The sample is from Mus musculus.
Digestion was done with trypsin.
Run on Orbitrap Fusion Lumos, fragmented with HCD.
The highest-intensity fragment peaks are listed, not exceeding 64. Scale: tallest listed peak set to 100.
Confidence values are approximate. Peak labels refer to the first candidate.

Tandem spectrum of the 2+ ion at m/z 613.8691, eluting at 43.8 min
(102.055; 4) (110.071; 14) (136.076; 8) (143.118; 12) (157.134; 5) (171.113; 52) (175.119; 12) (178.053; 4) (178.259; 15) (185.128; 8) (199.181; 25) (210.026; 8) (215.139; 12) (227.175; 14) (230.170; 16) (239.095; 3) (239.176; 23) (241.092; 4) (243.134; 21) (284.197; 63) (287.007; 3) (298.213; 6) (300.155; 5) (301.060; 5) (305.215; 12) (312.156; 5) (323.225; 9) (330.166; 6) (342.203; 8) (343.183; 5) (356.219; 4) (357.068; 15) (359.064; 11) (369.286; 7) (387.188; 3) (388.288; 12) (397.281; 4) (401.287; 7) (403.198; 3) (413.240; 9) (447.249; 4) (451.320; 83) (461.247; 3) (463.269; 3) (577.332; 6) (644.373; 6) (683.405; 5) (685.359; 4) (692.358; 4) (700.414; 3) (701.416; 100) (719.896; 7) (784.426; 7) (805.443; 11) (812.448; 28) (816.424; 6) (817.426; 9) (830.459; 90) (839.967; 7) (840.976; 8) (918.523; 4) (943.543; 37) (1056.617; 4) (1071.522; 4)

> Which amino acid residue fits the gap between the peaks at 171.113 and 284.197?
Observed 113.084, residue mass 113.084, matched to leucine or isoleucine (L/I).

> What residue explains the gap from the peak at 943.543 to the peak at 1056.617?
The observed gap, 113.074, agrees with the residue mass of leucine or isoleucine (L/I), 113.084.

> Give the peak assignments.
451.320 [y1]; 701.416 [y3]; 830.459 [y4]; 943.543 [y5]; 1056.617 [y6]; 171.113 [b2]; 284.197 [b3]; 397.281 [b4]; 683.405 [y3-H2O]; 812.448 [y4-H2O]; 463.269 [y5-H2O++]; 143.118 [a2]; 369.286 [a4]; 157.134 [int(AI-CO)]; 185.128 [int(AI)]; 199.181 [int(II-CO)]; 215.139 [int(IE-CO)]; 227.175 [int(II)]; 243.134 [int(IE)]; 298.213 [int(AII)]; 312.156 [int(IES-H2O)]; 330.166 [int(IES)]; 356.219 [int(IIE)]; 102.055 [imm(E)]; 136.076 [imm(Y)]; 305.215 [intact tag]

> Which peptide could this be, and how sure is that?
- VAIIESYK[TMTpro] (98%)

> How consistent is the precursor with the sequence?
With a calculated m/z of 613.8694, the error comes to -0.5 ppm.

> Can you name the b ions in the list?
b2, b3 and b4.